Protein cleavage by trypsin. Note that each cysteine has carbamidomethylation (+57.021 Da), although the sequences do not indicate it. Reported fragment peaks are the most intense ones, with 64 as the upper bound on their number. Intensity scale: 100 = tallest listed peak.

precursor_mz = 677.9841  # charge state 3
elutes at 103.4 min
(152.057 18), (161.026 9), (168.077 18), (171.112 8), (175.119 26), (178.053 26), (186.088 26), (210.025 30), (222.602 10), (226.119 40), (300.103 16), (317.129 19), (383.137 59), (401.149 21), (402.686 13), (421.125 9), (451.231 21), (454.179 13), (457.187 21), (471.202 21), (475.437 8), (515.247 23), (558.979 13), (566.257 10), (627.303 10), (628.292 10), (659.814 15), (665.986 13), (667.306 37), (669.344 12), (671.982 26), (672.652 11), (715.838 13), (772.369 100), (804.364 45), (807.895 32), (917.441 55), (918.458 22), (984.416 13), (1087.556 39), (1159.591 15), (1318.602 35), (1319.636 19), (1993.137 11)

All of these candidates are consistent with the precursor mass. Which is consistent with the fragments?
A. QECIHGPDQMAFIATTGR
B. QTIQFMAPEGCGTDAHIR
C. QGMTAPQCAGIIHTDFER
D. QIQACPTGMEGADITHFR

C, i.e. QGMTAPQCAGIIHTDFER. Matched fragment ions of the b and y series: 2 for A, 2 for B, 14 for C and 1 for D.

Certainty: 99%
Fragment annotation:
175.119,y1+
451.231,y3+
226.119,y3++
566.257,y4+
667.306,y5+
804.364,y6+
402.686,y6++
917.441,y7+
1087.556,y9+
659.814,y11++
772.369,y13++
807.895,y14++
186.088,b2+
317.129,b3+
168.077,b2-H2O+
300.103,b3-NH3+
401.149,b4-NH3+
471.202,b5-H2O+
671.982,parent-H2O+++
171.112,int(GI)
457.187,int(APQC)